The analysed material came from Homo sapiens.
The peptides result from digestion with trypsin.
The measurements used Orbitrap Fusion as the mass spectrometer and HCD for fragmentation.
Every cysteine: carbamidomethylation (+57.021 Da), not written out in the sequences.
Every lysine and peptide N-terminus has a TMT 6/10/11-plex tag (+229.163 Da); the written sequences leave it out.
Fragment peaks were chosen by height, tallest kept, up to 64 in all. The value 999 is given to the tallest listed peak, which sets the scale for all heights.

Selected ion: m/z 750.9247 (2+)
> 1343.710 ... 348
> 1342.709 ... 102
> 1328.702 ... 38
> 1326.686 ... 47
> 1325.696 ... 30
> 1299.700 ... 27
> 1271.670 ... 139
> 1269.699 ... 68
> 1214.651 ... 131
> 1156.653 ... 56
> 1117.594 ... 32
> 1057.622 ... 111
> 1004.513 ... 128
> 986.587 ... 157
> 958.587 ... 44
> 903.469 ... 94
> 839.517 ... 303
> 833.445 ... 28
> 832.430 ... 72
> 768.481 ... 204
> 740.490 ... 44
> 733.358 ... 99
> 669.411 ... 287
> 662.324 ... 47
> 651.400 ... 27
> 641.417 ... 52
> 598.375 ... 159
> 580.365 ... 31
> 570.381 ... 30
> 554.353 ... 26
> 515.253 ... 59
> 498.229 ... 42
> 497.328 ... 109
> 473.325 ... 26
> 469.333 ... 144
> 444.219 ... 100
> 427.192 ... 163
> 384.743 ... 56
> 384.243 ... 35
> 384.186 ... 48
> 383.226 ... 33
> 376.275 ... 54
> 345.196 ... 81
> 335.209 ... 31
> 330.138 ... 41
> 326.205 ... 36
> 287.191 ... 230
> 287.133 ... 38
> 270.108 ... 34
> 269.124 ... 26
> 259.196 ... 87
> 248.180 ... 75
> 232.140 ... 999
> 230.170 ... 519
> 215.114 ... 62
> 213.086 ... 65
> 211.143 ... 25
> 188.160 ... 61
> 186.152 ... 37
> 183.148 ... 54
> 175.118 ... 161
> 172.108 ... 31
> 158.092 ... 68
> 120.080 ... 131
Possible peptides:
1) GPITAVAFAPDGR | 99%
PTMs: only the fixed ones; Molecular formula: C65[13C]4H110N17[15N]O19; Theoretical neutral mass: 1499.8299 Da; Cleavages seen: 11 of 12; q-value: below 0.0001; Protein: WD repeat-containing protein 7 (WDR7, Q9Y4E6); Location: 1395-1407; Precursor neutral mass: 1499.835 Da; Order taken from the database: P10-D11
Matched peaks: 232.140 y2, 230.170 tag ion, 839.517 b7, 669.411 b5, 287.191 b1, 768.481 b6, 427.192 y4-17, 175.118 y1, 598.375 b4, 986.587 b8, 469.333 a3, 120.080 imm. F, 1214.651 y12, 1004.513 y10, 1057.622 b9, 497.328 b3, 444.219 y4, 733.358 y7, 903.469 y9, 259.196 a1, 832.430 y8, 1269.699 b11, 158.092 y1-17, 213.086 internal-PD, 215.114 y2-17, 515.253 y5, 183.148 internal-PI-28, 641.417 a5, 662.324 y6, 958.587 a8, 740.490 a6, 498.229 y5-17, 330.138 y3-17, 384.243 b2, 270.108 internal-PDG, 383.226 internal-PITA, 1117.594 y11, 580.365 b4-18, 570.381 a4, 651.400 b5-18, 211.143 internal-PI